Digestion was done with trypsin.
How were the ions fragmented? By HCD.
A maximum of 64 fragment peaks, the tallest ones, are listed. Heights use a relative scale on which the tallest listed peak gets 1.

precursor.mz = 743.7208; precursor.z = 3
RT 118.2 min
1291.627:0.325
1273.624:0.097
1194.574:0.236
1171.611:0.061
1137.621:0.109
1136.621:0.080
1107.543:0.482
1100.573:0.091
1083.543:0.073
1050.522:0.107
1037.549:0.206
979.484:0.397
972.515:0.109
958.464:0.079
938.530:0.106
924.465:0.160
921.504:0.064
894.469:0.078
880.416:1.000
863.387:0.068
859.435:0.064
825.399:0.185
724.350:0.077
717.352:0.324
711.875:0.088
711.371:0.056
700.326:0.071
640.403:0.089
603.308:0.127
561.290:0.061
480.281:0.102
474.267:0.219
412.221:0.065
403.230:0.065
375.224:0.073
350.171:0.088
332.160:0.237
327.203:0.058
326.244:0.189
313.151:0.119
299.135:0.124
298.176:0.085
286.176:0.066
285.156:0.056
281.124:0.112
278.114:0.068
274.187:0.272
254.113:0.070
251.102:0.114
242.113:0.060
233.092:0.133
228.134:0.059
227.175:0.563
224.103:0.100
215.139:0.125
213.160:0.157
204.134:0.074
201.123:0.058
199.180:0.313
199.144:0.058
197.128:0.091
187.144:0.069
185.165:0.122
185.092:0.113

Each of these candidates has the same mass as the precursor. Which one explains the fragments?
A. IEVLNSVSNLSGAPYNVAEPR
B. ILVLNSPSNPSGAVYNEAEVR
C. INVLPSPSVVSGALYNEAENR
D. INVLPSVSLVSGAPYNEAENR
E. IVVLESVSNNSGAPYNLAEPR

B (ILVLNSPSNPSGAVYNEAEVR).

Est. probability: 0.99
Ion assignments: 880.42 = y7; 227.18 = b2; 1107.54 = y10; 979.48 = y8; 1291.63 = y12; 717.35 = y6; 199.18 = a2; 274.19 = y2; 1194.57 = y11; 474.27 = y4; 326.24 = b3; 213.16 = int(LV); 603.31 = y5; 299.14 = int(NSP); 185.17 = int(LV-CO); 313.15 = int(PSGA); 185.09 = int(SP); 281.12 = int(NSP-H2O); 1050.52 = y9; 938.53 = b9; 224.10 = int(PSG-H2O); 1273.62 = y12-H2O; 640.40 = b6; 350.17 = y6-H2O++; 700.33 = y6-NH3; 863.39 = y7-NH3; 278.11 = int(YN); 412.22 = int(LNSP); 403.23 = y3; 921.50 = b9-NH3; 242.11 = int(PSG); 228.13 = int(LN); 327.20 = int(VLN)
Another precursor seems to contribute: YSVVLVTYGEVEK/2 at m/z 743.39, with 251.10 = b2; 375.22 = y3; 561.29 = y5; 724.35 = y6; 825.40 = y7; 924.47 = y8; 1037.55 = y9; 1136.62 = y10